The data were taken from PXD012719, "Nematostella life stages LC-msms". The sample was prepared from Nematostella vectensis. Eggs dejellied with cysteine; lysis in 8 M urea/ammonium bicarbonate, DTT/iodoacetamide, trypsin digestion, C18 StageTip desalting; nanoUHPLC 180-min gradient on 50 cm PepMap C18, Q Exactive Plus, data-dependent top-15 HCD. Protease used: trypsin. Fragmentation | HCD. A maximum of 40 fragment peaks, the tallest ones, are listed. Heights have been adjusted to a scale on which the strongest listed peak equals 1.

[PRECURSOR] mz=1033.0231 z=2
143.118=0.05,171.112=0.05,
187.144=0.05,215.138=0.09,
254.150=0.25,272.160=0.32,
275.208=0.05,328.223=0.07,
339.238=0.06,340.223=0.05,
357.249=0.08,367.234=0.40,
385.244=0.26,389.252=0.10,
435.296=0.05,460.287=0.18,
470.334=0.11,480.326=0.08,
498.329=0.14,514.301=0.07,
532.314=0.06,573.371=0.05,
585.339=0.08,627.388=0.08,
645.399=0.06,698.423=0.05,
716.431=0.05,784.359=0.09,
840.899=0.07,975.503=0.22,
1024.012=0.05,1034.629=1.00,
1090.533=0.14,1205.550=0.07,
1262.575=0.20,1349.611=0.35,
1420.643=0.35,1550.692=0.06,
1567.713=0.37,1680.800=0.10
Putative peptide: GLTLLFASGDDGANC[Carbamidomethyl]IANKK
Match confidence: 0.99
Formula: C88H145N25O30S
Monoisotopic mass: 2064.0310 Da
Precursor mass error: +0.3 ppm
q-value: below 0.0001
Source protein: Tripeptidyl-peptidase 1 (NEMVEDRAFT_v1g242624, A7S3J9)
Location: 372-391
Organism: Nematostella vectensis
Peak labels:
367.23 b4-H2O
1567.71 y15
1420.64 y14
1349.61 y13
272.16 b3
385.24 b4
254.15 b3-H2O
975.50 b10
1262.58 y12
460.29 y4
498.33 b5
1090.53 b11
470.33 a5
389.25 y3
1680.80 y16
215.14 internal LT
784.36 y15++
627.39 b6-H2O
357.25 a4
840.90 y16++
328.22 internal LTL
1205.55 y11
645.40 b6
1550.69 y15-NH3
698.42 b7-H2O
171.11 b2
573.37 y5
275.21 y2
143.12 a2
716.43 b7
1024.01 p-H2O++
187.14 internal LT-CO